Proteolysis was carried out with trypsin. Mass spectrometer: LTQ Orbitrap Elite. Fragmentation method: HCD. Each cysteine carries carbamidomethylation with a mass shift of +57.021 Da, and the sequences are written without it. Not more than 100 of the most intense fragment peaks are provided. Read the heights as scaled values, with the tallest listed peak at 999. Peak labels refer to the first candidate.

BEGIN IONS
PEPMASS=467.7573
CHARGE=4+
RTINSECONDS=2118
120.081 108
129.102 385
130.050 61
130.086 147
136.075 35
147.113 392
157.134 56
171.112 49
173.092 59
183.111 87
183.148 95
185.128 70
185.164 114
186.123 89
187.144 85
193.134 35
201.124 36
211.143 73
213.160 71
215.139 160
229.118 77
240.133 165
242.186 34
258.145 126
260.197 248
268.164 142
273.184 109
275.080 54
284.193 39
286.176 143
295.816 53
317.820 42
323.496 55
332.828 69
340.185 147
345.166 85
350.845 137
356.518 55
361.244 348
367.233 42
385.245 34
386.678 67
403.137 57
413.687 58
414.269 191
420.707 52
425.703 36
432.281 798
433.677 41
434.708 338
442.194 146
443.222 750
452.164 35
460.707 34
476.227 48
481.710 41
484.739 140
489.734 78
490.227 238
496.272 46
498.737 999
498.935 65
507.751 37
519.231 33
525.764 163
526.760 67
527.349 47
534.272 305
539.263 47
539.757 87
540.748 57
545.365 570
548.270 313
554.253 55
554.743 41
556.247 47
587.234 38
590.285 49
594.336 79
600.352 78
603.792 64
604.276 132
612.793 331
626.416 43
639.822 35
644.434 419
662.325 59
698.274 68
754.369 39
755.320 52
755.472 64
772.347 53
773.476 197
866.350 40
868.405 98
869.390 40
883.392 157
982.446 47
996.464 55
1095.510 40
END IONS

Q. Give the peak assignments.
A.
- 129.102: y1-H2O
- 130.086: y1-NH3
- 147.113: y1
- 157.134: int. IA-CO
- 171.112: b2
- 173.092: int. AT
- 185.128: int. IA
- 185.164: int. VI-CO
- 186.123: int. GK
- 187.144: int. TL-CO
- 201.124: int. VE-CO
- 213.160: int. VI
- 215.139: int. TL
- 229.118: int. VE
- 242.186: y2-H2O
- 260.197: y2
- 268.164: int. IAT-H2O
- 273.184: y5 2+
- 275.080: int. CN
- 286.176: int. IAT
- 332.828: b9 3+
- 361.244: y3
- 385.245: int. VIAT
- 403.137: int. CNQ
- 414.269: y4-H2O
- 425.703: b8-H2O 2+
- 432.281: y4
- 434.708: b8 2+
- 489.734: b9-H2O 2+
- 490.227: b9-NH3 2+
- 498.737: b9 2+
- 527.349: y5-H2O
- 539.263: b10-H2O 2+
- 539.757: b10-NH3 2+
- 545.365: y5
- 548.270: b10 2+
- 594.336: b6
- 603.792: b11-H2O 2+
- 604.276: b11-NH3 2+
- 612.793: b11 2+
- 644.434: y6
- 662.325: b12 2+
- 754.369: b7
- 755.472: y7-H2O
- 773.476: y7
- 868.405: b8
- 996.464: b9

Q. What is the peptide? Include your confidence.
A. IGKGTHCNQVEVIATLK
Reliability: very strong, 99%

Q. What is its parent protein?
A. Platelet basic protein (PPBP, P02775), residues 83 to 99.